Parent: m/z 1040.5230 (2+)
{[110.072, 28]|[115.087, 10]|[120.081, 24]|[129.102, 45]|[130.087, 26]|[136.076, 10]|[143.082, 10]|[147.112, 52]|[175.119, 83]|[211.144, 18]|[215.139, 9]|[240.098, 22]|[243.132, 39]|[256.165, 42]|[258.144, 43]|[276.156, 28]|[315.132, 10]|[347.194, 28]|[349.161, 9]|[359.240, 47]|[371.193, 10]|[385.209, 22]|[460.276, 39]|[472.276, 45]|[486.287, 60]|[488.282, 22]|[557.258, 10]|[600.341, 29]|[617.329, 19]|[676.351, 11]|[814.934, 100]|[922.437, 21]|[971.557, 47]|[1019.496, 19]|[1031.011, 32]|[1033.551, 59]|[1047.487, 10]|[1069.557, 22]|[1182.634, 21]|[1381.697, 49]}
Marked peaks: 147.112 -> y1 +K, 276.156 -> y2 +E, 347.194 -> y3 +A, 460.276 -> y4 +L, 676.351 -> y6 +TD, 1033.551 -> y9 +PFL, 1381.697 -> y12 +PNH, 143.082 -> b2 +AA, 256.165 -> b3 +L, 385.209 -> b4 +E, 1047.487 -> b10, 129.102 -> y1-18, 130.087 -> y1-17, 258.144 -> y2-18, 115.087 -> a2, 1019.496 -> a10, 315.132 -> int QAD, 349.161 -> int PNH, 371.193 -> int LEQ, 110.072 -> imm(H), 120.081 -> imm(F)
Best match: AALEQADPNHPFLTDLAEK - 0.99
Mods: none
Formula: C92H142N24O31
Calculated mass: 2079.0273 Da
Intensity explained: 47%
Cleavages seen: 10 of 18
Protein: Coatomer subunit epsilon (NCU01002, Q1K8E3)
Residues: 261-279
Protein's organism: Neurospora crassa
Measured neutral mass: 2079.031 Da
Residues whose order the peaks leave open: Q5-D7, P8-H10, P11-L13, T14-D15

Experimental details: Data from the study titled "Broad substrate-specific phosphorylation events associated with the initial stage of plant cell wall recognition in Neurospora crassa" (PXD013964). Taxonomy: Neurospora crassa. Protease for the digest: trypsin. Measurements were performed with Q Exactive as the instrument.